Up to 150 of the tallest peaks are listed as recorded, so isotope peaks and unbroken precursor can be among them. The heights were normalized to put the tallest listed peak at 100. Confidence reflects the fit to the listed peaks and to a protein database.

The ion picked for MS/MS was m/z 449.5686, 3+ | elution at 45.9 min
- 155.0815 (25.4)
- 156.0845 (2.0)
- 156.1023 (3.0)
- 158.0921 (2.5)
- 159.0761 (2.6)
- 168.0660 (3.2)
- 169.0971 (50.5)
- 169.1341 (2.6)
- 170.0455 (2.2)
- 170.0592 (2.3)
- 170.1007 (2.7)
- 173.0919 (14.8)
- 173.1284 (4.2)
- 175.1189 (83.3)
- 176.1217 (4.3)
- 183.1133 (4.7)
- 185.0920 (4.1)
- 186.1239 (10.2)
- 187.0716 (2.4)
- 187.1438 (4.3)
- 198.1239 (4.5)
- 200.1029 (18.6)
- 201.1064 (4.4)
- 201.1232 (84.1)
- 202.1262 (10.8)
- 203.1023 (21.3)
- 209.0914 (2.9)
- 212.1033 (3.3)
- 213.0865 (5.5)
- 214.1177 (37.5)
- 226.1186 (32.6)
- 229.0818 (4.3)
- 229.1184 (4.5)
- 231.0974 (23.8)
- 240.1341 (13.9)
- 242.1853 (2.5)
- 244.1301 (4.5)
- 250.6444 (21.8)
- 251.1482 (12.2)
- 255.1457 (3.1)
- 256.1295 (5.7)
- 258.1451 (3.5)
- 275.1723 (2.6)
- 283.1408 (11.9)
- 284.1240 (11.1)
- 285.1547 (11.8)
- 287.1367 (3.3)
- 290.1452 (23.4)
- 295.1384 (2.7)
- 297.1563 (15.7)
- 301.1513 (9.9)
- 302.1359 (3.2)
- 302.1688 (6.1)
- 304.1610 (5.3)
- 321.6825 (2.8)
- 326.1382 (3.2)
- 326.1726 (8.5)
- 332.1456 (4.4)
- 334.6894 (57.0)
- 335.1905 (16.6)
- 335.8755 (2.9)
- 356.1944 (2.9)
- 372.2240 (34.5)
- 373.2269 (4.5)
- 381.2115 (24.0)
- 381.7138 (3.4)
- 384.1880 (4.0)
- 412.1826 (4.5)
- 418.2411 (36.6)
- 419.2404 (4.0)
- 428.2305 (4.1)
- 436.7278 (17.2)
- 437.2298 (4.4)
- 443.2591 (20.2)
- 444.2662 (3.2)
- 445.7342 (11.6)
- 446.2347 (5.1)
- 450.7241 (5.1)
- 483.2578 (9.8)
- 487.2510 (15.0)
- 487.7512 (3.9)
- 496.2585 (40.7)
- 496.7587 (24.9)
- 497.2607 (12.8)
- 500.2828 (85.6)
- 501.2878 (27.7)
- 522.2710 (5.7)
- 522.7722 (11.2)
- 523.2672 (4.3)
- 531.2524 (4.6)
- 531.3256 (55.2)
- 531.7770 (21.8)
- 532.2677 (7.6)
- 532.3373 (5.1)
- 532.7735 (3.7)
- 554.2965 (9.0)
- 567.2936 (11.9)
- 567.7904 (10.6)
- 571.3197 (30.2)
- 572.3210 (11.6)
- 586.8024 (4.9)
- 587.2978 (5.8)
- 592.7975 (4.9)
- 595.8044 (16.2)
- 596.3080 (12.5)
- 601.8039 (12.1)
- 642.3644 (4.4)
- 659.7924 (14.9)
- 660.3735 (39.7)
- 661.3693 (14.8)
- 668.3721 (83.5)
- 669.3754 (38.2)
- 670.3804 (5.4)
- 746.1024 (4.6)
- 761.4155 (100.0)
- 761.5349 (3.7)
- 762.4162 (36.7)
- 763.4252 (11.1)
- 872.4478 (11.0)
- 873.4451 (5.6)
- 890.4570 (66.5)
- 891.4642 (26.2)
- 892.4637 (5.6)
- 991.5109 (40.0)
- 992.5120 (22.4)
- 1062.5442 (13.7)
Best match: [+57.0215]-VGAATETELKDR
Confidence in the match: 85%
Alternative assignments: nothing close
Modified residues: carbamidomethylation on the N-terminus
Calculated mass: 1345.6838 Da
Intensity explained: 54%
Bond coverage: 11 of 11
Neutral mass: 1345.684 Da
Peak labels:
  175.12 y1 +R
  290.15 y2 +D
  418.24 y3 +K
  531.33 y4 +L
  660.37 y5 +E
  761.42 y6 +T
  381.21 y6^2
  890.46 y7 +E
  445.73 y7^2
  991.51 y8 +T
  496.26 y8^2
  1062.54 y9 +A
  531.78 y9^2
  567.29 y10^2 +A
  595.80 y11^2 +G
  214.12 b2 +[+57.0215]-VG
  285.15 b3 +A
  356.19 b4 +A
  586.80 b11^2
  158.09 y1-NH3
  642.36 y5-H2O
  321.68 y5-H2O^2
  872.45 y7-H2O
  436.73 y7-H2O^2
  487.25 y8-H2O^2
  522.77 y9-H2O^2
  523.27 y9-NH3^2
  587.30 y11-NH3^2
  186.12 a2
  155.08 internal-AT-H2O
  173.09 internal-AT
  200.10 internal-GAA
  203.10 internal-TE-CO
  213.09 internal-TE-H2O
  231.10 internal-TE
  242.19 internal-LK
  244.13 internal-KD
  284.12 internal-ATE-H2O
  301.15 internal-GAAT
  302.14 internal-ATE
  332.15 internal-TET
  156.08 internal-AT-H2O iso1
  176.12 y1 iso1
  201.11 internal-GAA iso1
  381.71 y6^2 iso1
  419.24 y3 iso1
  437.23 y7-H2O^2 iso1
  446.23 y7^2 iso1
  487.75 y8-H2O^2 iso1
  496.76 y8^2 iso1
  497.26 y8^2 iso2
  567.79 y10^2 iso1
  596.31 y11^2 iso1
  762.42 y6 iso1
  763.43 y6 iso2
  873.45 y7-H2O iso1
  891.46 y7 iso1
  892.46 y7 iso2
  992.51 y8 iso1

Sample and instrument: Experimental condition: organism: Trichodesmium; material: colonies of mixed morphology; setting: open ocean surface, subtropical Atlantic; extract: SDS protein extract, tryptic digest. enzyme=trypsin. Instrument of acquisition: Q Exactive HF.